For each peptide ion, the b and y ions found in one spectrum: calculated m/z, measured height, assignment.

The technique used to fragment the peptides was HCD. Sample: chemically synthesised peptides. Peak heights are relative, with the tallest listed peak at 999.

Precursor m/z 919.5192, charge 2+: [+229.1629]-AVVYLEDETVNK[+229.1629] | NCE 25
1) 301.21,430 [b1]
2) 376.28,330 [y1]
3) 400.28,849 [b2]
4) 490.32,559 [y2]
5) 499.34,999 [b3]
6) 589.39,180 [y3]
7) 662.41,599 [b4]
8) 690.43,310 [y4]
9) 775.49,470 [b5]
10) 819.48,629 [y5]
11) 904.53,410 [b6]
12) 934.50,440 [y6]
13) 1019.56,589 [b7]
14) 1063.55,559 [y7]
15) 1148.60,220 [b8]
16) 1176.63,509 [y8]
17) 1249.65,160 [b9]
18) 1339.69,799 [y9]
19) 1348.72,160 [b10]
20) 1438.76,500 [y10]
21) 1462.76,140 [b11]
22) 1537.83,250 [y11]

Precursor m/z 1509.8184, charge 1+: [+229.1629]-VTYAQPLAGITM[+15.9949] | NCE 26
1) 593.35,80 [b3]
2) 664.39,180 [b4]
3) 718.38,410 [y7]
4) 792.45,999 [b5]
5) 846.44,80 [y8]
6) 889.50,60 [b6]
7) 1002.58,400 [b7]
8) 1073.62,699 [b8]
9) 1130.64,360 [b9]
10) 1181.59,40 [y11]
11) 1243.72,759 [b10]
12) 1344.77,290 [b11]

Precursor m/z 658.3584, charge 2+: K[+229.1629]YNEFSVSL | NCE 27
1) 132.10,100 [y1]
2) 219.13,999 [y2]
3) 318.20,180 [y3]
4) 382.71,430 [b4++]
5) 405.23,80 [y4]
6) 456.24,220 [b5++]
7) 499.76,609 [b6++]
8) 521.33,250 [b2]
9) 549.30,170 [b7++]
10) 552.30,40 [y5]
11) 635.37,270 [b3]
12) 764.41,629 [b4]
13) 911.48,480 [b5]
14) 998.51,470 [b6]
15) 1097.58,380 [b7]

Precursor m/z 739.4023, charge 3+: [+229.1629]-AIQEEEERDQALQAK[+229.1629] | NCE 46
1) 301.21,999 [b1]
2) 376.28,410 [y1]
3) 414.29,549 [b2]
4) 447.31,390 [y2]
5) 542.35,440 [b3]
6) 575.37,210 [y3]
7) 579.84,20 [y8++]
8) 607.81,20 [b8++]
9) 665.33,60 [b9++]
10) 671.39,400 [b4]
11) 688.46,140 [y4]
12) 729.36,40 [b10++]
13) 759.49,80 [y5]
14) 764.88,20 [b11++]
15) 800.44,300 [b5]
16) 885.45,20 [b13++]
17) 887.55,30 [y6]
18) 929.48,190 [b6]
19) 1002.58,50 [y7]
20) 1058.52,90 [b7]
21) 1329.65,20 [b9]
22) 1457.71,20 [b10]

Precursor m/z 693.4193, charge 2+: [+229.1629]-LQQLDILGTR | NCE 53
1) 175.12,999 [y1]
2) 276.17,100 [y2]
3) 333.19,150 [y3]
4) 343.25,699 [b1]
5) 446.27,100 [y4]
6) 471.31,509 [b2]
7) 559.36,330 [y5]
8) 599.37,280 [b3]
9) 674.38,30 [y6]
10) 712.46,60 [b4]
11) 787.47,20 [y7]
12) 827.48,390 [b5]
13) 940.57,10 [b6]

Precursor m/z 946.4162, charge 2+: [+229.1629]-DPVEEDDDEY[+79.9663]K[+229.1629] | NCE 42
1) 345.20,999 [b1]
2) 376.28,190 [y1]
3) 442.25,130 [b2]
4) 541.32,130 [b3]
5) 619.31,90 [y2]
6) 670.36,100 [b4]
7) 748.35,70 [y3]
8) 799.40,50 [b5]
9) 863.37,80 [y4]
10) 914.43,60 [b6]
11) 978.40,50 [y5]
12) 1029.46,40 [b7]
13) 1093.43,20 [y6]
14) 1144.48,60 [b8]
15) 1273.53,20 [b9]
16) 1351.51,10 [y8]
17) 1547.64,20 [y10]

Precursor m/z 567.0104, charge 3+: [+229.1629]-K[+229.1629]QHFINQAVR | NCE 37
1) 175.12,999 [y1]
2) 294.22,220 [b1++]
3) 358.25,290 [b2++]
4) 426.78,849 [b3++]
5) 500.31,500 [b4++]
6) 556.85,280 [b5++]
7) 587.33,200 [y5]
8) 587.43,100 [b1]
9) 613.87,390 [b6++]
10) 677.90,430 [b7++]
11) 700.41,320 [y6]
12) 713.42,290 [b8++]
13) 762.96,290 [b9++]
14) 847.48,450 [y7]
15) 984.54,200 [y8]
16) 1112.60,300 [y9]

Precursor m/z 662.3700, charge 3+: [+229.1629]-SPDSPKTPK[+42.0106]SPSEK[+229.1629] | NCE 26
1) 345.21,360 [y4++]
2) 376.28,100 [y1]
3) 388.72,80 [y5++]
4) 421.23,50 [b6++]
5) 471.76,410 [b7++]
6) 505.32,70 [y2]
7) 522.30,739 [y7++]
8) 529.28,80 [b3]
9) 572.82,80 [y8++]
10) 592.35,140 [y3]
11) 605.34,480 [b9++]
12) 648.85,659 [b10++]
13) 689.40,999 [y4]
14) 728.91,90 [y11++]
15) 776.44,609 [y5]
16) 841.46,50 [b6]
17) 942.51,230 [b7]
18) 946.54,40 [y6]
19) 1043.59,270 [y7]
20) 1144.64,30 [y8]
21) 1296.70,60 [b10]

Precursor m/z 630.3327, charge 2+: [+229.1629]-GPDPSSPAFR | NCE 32
1) 175.12,100 [y1]
2) 287.19,70 [b1]
3) 490.28,30 [y4]
4) 499.27,939 [b3]
5) 577.31,10 [y5]
6) 683.36,20 [b5]
7) 761.39,999 [y7]
8) 770.39,80 [b6]
9) 938.48,60 [b8]
10) 973.47,40 [y9]
11) 1085.55,40 [b9]

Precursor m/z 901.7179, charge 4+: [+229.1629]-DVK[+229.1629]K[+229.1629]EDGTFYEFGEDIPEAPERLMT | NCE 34
1) 120.07,20 [y1]
2) 251.11,10 [y2]
3) 345.20,90 [b1]
4) 373.70,40 [y6++]
5) 429.95,20 [b5+++]
6) 468.29,250 [b6+++]
7) 520.29,70 [y4]
8) 520.98,20 [b8+++]
9) 522.26,170 [y9++]
10) 570.00,150 [b9+++]
11) 624.36,140 [b10+++]
12) 644.42,60 [b5++]
13) 667.37,529 [b11+++]
14) 701.93,559 [b6++]
15) 716.39,180 [b12+++]
16) 730.44,30 [b7++]
17) 735.40,140 [b13+++]
18) 746.39,390 [y6]
19) 778.41,130 [b14+++]
20) 780.96,90 [b8++]
21) 816.76,849 [b15+++]
22) 817.42,729 [y7]
23) 854.50,210 [b9++]
24) 936.03,150 [b10++]
25) 946.47,160 [y8]
26) 1000.55,390 [b11++]
27) 1043.52,999 [y9]
28) 1074.09,80 [b12++]
29) 1102.60,70 [b13++]
30) 1156.60,50 [y10]
31) 1167.12,40 [b14++]
32) 1224.63,539 [b15++]
33) 1271.63,30 [y11]
34) 1281.17,30 [b16++]
35) 1457.69,20 [y13]